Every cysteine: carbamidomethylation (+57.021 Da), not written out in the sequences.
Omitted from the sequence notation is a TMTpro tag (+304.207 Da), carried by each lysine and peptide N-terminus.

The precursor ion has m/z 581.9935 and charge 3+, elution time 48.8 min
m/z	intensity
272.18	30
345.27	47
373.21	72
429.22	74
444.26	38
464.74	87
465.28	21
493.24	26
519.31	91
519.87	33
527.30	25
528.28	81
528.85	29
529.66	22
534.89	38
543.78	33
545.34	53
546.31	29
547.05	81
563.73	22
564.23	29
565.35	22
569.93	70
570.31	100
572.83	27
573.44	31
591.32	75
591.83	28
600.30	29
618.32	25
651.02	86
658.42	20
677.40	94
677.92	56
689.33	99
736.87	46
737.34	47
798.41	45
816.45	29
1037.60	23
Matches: {"GAANAPAAGTITATPR": 0.99}
Molecular formula: C68[13C]7H127N21[15N]2O24
Bonds covered: 9 of 15
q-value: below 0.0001
Precursor neutral mass: 1742.959 Da
Order not fixed by the main ion series: G1-N4, P6-A8, P15-R16
Matched peaks:
689.33 → b5
677.40 → b13-H2O 2+
464.74 → b8 2+
651.02 → b12 2+
528.28 → y11 2+
591.32 → b11-H2O 2+
373.21 → y3
545.34 → y5
737.34 → b14 2+
534.89 → b10-H2O 2+
444.26 → y4
543.78 → b10 2+
272.18 → y2
564.23 → y12 2+
816.45 → y8
600.30 → b4-H2O or b11 2+
493.24 → b9 2+
618.32 → b4
527.30 → y5-H2O
1037.60 → y11-H2O
658.42 → y6

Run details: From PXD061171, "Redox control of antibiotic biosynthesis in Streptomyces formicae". The sample was taken from Streptomyces formicae. Proteins were proteolysed with trypsin. Fragmentation by CID; spectra measured on Orbitrap Eclipse. Low-resolution MS/MS; allow 0.5 m/z on fragment masses.